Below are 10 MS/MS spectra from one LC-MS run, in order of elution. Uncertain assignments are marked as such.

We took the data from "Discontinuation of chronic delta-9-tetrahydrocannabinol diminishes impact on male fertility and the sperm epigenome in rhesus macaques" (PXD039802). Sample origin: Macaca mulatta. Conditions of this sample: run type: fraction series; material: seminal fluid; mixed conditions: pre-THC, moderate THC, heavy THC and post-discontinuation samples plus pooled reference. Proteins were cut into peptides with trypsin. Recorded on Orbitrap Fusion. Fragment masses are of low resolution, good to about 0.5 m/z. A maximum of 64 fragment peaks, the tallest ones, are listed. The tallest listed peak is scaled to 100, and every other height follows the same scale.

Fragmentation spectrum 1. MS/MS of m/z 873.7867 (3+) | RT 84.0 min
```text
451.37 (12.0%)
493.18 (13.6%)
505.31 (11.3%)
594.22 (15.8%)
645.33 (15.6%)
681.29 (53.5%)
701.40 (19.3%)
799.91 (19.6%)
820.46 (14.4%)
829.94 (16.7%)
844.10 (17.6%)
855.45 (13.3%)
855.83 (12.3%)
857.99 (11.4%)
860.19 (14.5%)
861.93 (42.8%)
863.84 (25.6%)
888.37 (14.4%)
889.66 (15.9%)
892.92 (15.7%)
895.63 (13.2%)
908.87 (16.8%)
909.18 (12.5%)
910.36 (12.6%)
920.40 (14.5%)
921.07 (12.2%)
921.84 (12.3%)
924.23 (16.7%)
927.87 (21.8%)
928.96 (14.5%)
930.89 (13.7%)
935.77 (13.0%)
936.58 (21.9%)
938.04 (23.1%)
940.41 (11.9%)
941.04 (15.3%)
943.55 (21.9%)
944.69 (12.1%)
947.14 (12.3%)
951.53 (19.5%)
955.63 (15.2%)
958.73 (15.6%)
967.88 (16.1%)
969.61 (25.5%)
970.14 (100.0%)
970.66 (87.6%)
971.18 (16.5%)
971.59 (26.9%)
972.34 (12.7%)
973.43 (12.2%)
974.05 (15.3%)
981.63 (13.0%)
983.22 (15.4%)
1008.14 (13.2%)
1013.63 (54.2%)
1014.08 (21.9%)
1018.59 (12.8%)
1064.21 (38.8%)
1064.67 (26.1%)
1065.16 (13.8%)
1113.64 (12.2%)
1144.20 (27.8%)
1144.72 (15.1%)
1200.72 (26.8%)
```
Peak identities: 493.18 y4; 594.22 y5; 681.29 y6; 1113.64 y7; 1200.72 y8; 505.31 b2; 970.14 b12 2+; 1013.63 b13 2+; 1064.21 b14 2+; 1144.20 b15 2+; 955.63 b6-H2O
Likeliest peptide: [TMTpro]-TVPWQGTMTLSK[TMTpro]STC[Carbamidomethyl]QDA
Estimated probability: 0.65
Also possible: something unlisted, probability 0.35

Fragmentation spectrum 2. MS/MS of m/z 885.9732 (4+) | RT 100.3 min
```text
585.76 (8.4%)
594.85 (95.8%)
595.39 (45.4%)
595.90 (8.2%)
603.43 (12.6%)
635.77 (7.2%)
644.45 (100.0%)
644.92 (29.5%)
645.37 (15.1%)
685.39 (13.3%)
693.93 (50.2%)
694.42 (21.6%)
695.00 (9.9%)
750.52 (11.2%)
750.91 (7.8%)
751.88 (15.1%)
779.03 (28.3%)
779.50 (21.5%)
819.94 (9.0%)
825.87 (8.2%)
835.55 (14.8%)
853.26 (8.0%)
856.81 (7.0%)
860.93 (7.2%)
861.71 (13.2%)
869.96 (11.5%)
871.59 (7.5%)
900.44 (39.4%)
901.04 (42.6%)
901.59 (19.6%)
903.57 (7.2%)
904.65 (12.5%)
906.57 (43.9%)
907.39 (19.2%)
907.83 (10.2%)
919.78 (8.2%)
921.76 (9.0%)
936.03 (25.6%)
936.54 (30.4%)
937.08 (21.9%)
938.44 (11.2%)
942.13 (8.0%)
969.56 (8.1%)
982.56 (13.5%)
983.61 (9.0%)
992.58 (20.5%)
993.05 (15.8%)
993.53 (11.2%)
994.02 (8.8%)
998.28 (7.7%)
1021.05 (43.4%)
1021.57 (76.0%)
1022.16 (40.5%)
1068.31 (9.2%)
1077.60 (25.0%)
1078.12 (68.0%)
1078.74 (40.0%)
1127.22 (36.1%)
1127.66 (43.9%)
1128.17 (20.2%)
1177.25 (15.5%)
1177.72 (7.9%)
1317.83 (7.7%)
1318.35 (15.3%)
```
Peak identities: 900.44 y14 2+; 936.03 y15 2+; 992.58 y16 2+; 1021.05 y17 2+; 1077.60 y18 2+; 1127.22 y19 2+; 1317.83 y23 2+; 603.43 b3; 906.57 b6; 835.55 b14 2+; 919.78 b16 2+; 907.39 b6 isotope
Likeliest peptide: [TMTpro]-GIQTSDPNAVVIGLAPEHFHYQILNQAFR with an M+1 precursor
Estimated probability: 0.70
Also possible: [TMTpro]-GIQTSDPNAVVIGLAPEHFHYQ[Deamidated]ILNQAFR, probability 0.05; [TMTpro]-GIQTSDPN[Deamidated]AVVIGLAPEHFHYQILNQAFR, probability 0.05; something unlisted, probability 0.20

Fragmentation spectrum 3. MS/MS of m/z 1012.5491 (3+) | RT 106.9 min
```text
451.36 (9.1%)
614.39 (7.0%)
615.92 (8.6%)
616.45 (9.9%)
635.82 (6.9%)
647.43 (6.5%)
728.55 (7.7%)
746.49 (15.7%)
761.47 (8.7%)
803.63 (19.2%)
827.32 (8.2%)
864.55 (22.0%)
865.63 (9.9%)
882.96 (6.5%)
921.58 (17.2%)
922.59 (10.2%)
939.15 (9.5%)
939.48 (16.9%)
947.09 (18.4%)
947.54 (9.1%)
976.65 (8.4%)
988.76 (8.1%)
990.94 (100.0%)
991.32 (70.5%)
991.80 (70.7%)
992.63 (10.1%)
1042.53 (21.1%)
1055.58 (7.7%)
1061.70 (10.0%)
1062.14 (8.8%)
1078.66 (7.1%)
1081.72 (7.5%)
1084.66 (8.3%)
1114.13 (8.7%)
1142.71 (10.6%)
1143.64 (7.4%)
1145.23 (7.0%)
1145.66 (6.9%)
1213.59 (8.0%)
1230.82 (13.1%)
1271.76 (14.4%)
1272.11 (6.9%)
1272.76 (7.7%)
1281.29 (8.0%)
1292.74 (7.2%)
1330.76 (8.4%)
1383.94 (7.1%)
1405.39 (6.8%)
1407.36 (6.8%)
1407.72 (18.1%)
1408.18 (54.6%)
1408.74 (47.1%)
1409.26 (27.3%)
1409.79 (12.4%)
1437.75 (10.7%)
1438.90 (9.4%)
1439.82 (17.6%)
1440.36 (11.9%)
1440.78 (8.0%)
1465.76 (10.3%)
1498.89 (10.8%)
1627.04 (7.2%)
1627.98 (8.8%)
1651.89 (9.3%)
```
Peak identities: 451.36 y1; 614.39 y2; 761.47 y3; 1055.58 y5; 1142.71 y6; 1271.76 y7; 1408.74 y8; 1465.76 y9; 1651.89 y11; 882.96 y12 2+; 1145.23 y18 2+; 647.43 b4; 746.49 b5; 803.63 b6; 1383.94 b12; 1498.89 b13; 1627.04 b15; 947.09 b17 2+; 990.94 b18 2+; 1292.74 b22 2+; 728.55 b5-H2O; 1143.64 y6 isotope; 1627.98 b15 isotope
Likeliest peptide: [TMTpro]-AVATVGPISVAIDAGHESFM[Oxidation]FYK[TMTpro] with an M+1 precursor
Estimated probability: 0.99
Also possible: none

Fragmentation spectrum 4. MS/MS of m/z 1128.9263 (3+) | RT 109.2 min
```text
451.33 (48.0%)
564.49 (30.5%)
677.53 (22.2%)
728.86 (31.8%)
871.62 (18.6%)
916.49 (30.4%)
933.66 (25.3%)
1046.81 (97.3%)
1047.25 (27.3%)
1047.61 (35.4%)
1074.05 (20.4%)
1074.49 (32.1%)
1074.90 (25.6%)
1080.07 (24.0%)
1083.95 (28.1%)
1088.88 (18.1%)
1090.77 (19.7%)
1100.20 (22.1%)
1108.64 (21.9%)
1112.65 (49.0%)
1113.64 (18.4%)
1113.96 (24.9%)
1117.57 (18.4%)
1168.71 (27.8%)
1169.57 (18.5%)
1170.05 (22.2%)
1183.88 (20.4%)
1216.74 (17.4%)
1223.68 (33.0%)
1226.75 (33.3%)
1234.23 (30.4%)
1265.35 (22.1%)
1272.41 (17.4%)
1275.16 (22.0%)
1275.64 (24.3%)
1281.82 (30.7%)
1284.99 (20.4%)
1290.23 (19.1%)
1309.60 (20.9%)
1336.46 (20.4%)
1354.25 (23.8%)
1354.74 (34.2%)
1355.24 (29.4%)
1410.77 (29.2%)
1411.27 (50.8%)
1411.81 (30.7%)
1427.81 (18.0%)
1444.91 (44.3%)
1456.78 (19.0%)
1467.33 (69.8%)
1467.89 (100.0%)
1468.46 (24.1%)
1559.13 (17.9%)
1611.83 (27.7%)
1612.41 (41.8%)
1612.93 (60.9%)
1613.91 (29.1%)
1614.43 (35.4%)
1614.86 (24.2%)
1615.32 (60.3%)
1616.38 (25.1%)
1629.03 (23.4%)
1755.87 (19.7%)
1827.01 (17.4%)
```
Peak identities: 451.33 y1; 564.49 y2; 677.53 y3; 933.66 y5; 1046.81 y6; 1183.88 y7; 1284.99 y8; 1444.91 y9; 1629.03 y11; 871.62 y12 2+; 1411.81 y21 2+; 1112.65 b6; 1456.78 b9; 1755.87 b12; 1827.01 b13; 1290.23 b19 2+; 1354.25 b20 2+; 1410.77 b21 2+; 1467.33 b22 2+; 1427.81 y9-NH3; 1272.41 y19-H2O 2+; 1309.60 b8-H2O; 1113.64 b6 isotope
Likeliest peptide: [TMTpro]-EQNFC[Carbamidomethyl]ESQESVIALC[Carbamidomethyl]THLQQLIK[TMTpro] with an M+1 precursor
Estimated probability: 0.90
Also possible: none

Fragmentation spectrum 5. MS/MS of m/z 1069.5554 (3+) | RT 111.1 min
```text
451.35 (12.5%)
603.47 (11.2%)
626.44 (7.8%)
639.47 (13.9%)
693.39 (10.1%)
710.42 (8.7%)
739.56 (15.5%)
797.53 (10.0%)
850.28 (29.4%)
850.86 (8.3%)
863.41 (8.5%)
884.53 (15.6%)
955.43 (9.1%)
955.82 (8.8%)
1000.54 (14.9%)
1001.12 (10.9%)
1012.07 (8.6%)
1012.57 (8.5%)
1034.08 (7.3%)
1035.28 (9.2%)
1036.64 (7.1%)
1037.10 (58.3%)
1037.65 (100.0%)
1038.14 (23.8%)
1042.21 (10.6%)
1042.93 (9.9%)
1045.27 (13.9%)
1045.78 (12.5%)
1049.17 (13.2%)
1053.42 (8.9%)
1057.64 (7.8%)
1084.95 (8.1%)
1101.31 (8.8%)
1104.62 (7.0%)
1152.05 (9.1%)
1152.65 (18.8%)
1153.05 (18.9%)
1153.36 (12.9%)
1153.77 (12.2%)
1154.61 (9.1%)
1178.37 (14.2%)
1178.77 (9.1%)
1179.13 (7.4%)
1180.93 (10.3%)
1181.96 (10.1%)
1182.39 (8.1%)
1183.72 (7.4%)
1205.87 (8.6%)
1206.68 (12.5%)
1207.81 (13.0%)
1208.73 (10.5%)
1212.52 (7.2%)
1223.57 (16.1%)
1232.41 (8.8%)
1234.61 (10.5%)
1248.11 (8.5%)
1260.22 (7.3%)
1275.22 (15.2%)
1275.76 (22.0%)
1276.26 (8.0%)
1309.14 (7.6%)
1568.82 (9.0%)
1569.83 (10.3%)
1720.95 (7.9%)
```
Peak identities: 693.39 y5; 1000.54 y15 2+; 626.44 b3; 739.56 b4; 1206.68 b8; 1207.81 b17 2+; 1248.11 b18-H2O 2+; 1178.77 a8; 1275.76 a9
Likeliest peptide: [TMTpro]-ALHIPEQLPQWDM[Oxidation]C[Carbamidomethyl]NFLVNLQYR with an M+1 precursor
Estimated probability: 0.35
Also possible: something unlisted, probability 0.65

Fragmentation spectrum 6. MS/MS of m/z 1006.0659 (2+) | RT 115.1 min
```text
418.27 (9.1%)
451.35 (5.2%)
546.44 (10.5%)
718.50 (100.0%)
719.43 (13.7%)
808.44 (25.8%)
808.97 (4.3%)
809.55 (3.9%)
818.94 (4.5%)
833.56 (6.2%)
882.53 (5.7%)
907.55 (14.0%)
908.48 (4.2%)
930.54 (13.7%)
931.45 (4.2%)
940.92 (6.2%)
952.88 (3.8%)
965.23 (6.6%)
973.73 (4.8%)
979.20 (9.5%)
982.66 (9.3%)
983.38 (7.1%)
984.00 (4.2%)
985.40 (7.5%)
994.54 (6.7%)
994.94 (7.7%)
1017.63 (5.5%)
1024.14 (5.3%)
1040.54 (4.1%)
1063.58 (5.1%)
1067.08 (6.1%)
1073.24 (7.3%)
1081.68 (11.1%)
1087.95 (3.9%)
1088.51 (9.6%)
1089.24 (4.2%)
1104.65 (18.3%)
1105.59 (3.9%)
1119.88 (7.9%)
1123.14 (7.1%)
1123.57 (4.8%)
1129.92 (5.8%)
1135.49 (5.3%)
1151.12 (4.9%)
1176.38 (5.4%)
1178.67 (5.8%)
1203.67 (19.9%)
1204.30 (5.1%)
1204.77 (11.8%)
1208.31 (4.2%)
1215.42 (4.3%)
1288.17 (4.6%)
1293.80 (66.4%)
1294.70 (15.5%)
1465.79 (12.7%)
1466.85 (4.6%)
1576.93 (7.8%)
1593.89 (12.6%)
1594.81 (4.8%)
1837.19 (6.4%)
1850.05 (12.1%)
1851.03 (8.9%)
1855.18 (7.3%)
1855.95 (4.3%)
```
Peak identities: 718.50 y6; 833.56 y7; 930.54 y8; 1017.63 y9; 1104.65 y10; 1203.67 y11; 1465.79 y13; 1593.89 y14; 546.44 b2; 808.44 b4; 907.55 b5; 994.54 b6; 1081.68 b7; 1178.67 b8; 1293.80 b9; 1576.93 b12; 1837.19 b14; 1063.58 b7-H2O; 418.27 b1 or y3-NH3; 719.43 y6 isotope; 908.48 b5 isotope; 931.45 y8 isotope; 1105.59 y10 isotope; 1294.70 b9 isotope; 1466.85 y13 isotope; 1594.81 y14 isotope
Likeliest peptide: [TMTpro]-LQFDVSSPN[Deamidated]GILLFR
Estimated probability: 0.98
Also possible: none

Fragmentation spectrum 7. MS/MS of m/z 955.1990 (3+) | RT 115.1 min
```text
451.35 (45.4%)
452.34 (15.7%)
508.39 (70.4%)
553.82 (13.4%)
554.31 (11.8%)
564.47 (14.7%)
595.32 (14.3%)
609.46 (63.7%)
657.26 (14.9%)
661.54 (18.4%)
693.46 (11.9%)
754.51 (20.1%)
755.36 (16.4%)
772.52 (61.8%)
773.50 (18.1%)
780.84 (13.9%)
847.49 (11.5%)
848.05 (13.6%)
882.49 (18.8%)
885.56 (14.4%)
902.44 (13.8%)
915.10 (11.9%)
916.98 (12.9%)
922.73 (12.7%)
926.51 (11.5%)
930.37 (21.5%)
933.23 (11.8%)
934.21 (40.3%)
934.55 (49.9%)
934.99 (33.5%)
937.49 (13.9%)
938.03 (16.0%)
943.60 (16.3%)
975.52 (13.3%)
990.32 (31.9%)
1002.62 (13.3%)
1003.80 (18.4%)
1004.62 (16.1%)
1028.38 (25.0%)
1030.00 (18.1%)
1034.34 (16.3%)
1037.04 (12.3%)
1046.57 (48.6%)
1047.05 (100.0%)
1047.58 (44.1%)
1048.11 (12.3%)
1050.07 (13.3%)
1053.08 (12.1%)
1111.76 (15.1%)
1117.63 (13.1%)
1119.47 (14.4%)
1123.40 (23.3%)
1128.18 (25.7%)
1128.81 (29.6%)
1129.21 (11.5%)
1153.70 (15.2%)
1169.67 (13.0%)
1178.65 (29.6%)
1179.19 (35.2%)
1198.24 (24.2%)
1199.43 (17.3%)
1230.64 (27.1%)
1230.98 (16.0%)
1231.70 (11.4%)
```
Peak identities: 451.35 y1; 508.39 y2; 609.46 y3; 772.52 y4; 885.56 y5; 661.54 b4; 1002.62 b7; 1117.63 b8; 990.32 b16 2+; 1047.05 b17 2+; 1128.18 b18 2+; 1178.65 b19 2+; 754.51 y4-H2O; 1169.67 b19-H2O 2+; 452.34 y1 isotope; 773.50 y4 isotope
Likeliest peptide: [TMTpro]-TAALQNVN[Deamidated]ISGSFELQLYTGK[TMTpro]
Estimated probability: 0.75
Also possible: [TMTpro]-TAALQN[Deamidated]VNISGSFELQLYTGK[TMTpro], probability 0.15; [TMTpro]-TAALQ[Deamidated]NVNISGSFELQLYTGK[TMTpro], probability 0.05

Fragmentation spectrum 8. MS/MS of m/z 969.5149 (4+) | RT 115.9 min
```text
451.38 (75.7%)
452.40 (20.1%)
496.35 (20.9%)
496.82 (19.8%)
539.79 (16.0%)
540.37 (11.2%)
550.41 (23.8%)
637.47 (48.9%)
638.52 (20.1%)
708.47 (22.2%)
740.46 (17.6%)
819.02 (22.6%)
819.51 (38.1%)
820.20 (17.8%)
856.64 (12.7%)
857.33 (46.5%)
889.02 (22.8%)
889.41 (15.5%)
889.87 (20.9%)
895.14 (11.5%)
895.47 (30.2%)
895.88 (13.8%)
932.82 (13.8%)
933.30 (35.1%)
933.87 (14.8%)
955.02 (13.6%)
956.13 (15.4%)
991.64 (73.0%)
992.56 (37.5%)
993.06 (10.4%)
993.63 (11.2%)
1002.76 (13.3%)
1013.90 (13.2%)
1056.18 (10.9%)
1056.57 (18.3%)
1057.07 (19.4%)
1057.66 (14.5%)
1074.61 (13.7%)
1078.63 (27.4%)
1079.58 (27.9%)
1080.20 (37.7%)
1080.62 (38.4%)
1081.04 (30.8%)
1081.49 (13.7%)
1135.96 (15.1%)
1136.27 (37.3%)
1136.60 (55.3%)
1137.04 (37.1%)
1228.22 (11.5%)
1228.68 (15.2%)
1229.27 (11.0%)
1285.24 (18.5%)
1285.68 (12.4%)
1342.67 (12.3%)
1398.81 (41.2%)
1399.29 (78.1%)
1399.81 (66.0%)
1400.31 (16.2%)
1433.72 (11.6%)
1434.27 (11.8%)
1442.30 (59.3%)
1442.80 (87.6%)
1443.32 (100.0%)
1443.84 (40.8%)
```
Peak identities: 451.38 y1; 550.41 y2; 637.47 y3; 708.47 y4; 991.64 y6; 496.35 y6 2+; 1078.63 y7; 740.46 b4; 1228.22 b16 2+; 1398.81 b19 2+; 1442.30 b20 2+; 819.51 b5-H2O; 889.02 b13-H2O 2+; 452.40 y1 isotope; 638.52 y3 isotope; 992.56 y6 isotope
Likeliest peptide: [TMTpro]-ANSYPYDFVDC[Carbamidomethyl]SAIDK[TMTpro]LDLSPWASVK[TMTpro] with an M+1 precursor
Estimated probability: 0.40
Also possible: [TMTpro]-AN[Deamidated]SYPYDFVDC[Carbamidomethyl]SAIDK[TMTpro]LDLSPWASVK[TMTpro], probability 0.20; something unlisted, probability 0.40

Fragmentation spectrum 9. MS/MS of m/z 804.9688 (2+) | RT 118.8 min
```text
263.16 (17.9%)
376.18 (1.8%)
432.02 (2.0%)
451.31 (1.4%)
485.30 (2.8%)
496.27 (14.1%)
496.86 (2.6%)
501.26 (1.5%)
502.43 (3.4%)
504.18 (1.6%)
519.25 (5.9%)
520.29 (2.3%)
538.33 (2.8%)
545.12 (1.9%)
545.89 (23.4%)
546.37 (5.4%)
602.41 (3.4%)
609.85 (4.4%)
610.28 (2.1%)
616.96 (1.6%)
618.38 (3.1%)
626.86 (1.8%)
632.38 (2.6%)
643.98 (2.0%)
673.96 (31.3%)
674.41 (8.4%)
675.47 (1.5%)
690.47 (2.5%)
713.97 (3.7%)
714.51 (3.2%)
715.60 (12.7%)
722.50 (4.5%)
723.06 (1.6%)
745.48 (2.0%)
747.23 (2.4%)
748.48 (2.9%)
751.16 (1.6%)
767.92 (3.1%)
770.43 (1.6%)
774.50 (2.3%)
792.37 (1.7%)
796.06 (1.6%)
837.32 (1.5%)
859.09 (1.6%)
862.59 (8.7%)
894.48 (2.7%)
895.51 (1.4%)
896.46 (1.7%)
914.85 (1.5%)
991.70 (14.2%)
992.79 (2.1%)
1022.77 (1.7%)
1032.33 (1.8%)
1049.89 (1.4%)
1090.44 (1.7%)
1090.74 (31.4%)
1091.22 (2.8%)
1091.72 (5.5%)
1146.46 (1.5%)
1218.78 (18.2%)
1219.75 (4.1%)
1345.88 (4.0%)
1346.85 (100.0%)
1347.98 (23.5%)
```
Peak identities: 263.16 y2; 519.25 y4; 618.38 y5; 894.48 y7; 602.41 b3; 715.60 b4; 862.59 b5; 991.70 b6; 1090.74 b7; 1218.78 b8; 1346.85 b9; 520.29 y4 isotope; 895.51 y7 isotope; 992.79 b6 isotope; 1219.75 b8 isotope; 1347.98 b9 isotope
Likeliest peptide: [TMTpro]-ALLIFEVQQPF
Estimated probability: 0.99
Also possible: none

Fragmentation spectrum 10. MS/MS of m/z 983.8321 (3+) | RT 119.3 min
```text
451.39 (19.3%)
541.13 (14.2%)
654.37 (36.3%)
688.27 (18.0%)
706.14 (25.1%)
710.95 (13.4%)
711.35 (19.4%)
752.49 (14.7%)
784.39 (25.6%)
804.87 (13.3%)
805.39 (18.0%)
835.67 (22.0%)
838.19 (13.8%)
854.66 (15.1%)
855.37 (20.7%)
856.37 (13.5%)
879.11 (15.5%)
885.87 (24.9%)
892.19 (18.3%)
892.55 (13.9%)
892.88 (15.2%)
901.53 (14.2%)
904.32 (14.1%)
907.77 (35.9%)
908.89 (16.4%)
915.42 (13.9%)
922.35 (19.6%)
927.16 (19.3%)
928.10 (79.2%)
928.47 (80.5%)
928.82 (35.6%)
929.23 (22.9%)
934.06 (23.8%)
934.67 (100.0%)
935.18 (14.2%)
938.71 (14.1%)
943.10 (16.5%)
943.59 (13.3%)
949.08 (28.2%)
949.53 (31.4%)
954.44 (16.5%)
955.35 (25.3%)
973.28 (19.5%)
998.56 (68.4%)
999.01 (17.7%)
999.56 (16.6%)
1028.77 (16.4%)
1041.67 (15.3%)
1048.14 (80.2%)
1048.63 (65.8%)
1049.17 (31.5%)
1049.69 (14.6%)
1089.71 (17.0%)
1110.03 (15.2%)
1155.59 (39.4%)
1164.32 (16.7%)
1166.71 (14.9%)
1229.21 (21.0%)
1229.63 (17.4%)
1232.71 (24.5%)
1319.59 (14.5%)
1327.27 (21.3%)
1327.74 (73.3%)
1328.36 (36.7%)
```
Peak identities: 855.37 y7; 954.44 y8; 1166.71 y10; 752.49 b4; 784.39 b12 2+; 892.55 b14 2+; 949.08 b15 2+; 998.56 b16 2+; 1048.14 b17 2+; 1155.59 b19 2+; 1327.27 b22 2+; 856.37 y7 isotope
Likeliest peptide: [TMTpro]-DGFQLSLGNALFTDLVVDVQDTFM
Estimated probability: 0.60
Also possible: something unlisted, probability 0.40